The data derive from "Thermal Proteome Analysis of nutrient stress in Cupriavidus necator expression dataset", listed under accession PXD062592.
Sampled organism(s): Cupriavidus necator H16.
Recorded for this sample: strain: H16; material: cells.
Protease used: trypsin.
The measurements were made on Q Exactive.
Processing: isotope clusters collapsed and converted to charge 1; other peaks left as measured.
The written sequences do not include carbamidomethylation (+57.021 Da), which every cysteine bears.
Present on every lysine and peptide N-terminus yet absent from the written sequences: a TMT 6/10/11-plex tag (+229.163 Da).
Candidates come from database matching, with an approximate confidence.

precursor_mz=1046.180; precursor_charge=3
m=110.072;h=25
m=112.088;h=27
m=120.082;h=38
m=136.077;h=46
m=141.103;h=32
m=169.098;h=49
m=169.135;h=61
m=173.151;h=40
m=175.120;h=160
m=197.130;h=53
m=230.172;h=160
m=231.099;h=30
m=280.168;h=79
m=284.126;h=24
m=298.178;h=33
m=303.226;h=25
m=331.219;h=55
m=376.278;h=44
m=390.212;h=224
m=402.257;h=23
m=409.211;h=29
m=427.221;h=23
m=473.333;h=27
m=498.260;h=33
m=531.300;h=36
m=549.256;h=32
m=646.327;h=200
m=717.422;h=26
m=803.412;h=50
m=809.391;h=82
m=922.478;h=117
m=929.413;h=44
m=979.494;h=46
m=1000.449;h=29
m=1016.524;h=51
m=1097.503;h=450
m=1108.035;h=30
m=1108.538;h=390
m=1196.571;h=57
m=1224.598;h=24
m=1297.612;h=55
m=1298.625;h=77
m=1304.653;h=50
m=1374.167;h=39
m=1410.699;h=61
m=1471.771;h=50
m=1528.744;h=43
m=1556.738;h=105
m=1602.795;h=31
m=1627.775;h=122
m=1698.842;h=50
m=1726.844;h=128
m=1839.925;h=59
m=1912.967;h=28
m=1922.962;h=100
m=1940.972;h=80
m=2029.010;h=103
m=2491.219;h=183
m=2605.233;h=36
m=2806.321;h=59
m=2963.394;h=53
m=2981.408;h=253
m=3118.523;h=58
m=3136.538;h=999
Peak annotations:
- 112.09: R-17 immonium
- 120.08: F immonium
- 136.08: Y immonium
- 141.10: int. PA-28
- 169.10: int. PA
- 169.14: int. PV-28
- 175.12: y1
- 197.13: int. PV
- 230.17: cleaved tag
- 280.17: int. PVT-18
- 284.13: int. GEP
- 298.18: int. PVT
- 303.23: a1
- 331.22: b1
- 390.21: y3
- 402.26: b2
- 427.22: int. EPVT
- 531.30: b3
- 549.26: y9(2+)
- 646.33: b4
- 809.39: b5
- 922.48: b6
- 929.41: y7
- 979.49: b7
- 1000.45: y8
- 1097.50: y9
- 1108.04: y20(2+)
- 1108.54: b8
- 1196.57: y10
- 1297.61: y11
- 1298.63: y11 iso1
- 1304.65: b10
- 1410.70: y12
- 1528.74: a12
- 1556.74: b12
- 1627.78: b13
- 1698.84: a14
- 1726.84: b14
- 1839.93: b15
- 1912.97: a16
- 1922.96: b16-18
- 1940.97: b16
- 2029.01: y18
- 2491.22: y22
- 2806.32: y25
- 3136.54: precursor
Interpretation: TAEDYLGEPVTEAVITVPAYFNDSQR and a sodium ion in place of a proton (+21.982 Da), position not fixed by the fragments [90%]
Protein: Chaperone protein DnaK (dnaK, Q0K757)
Protein's organism: Cupriavidus necator
Precursor neutral mass: 3135.518 Da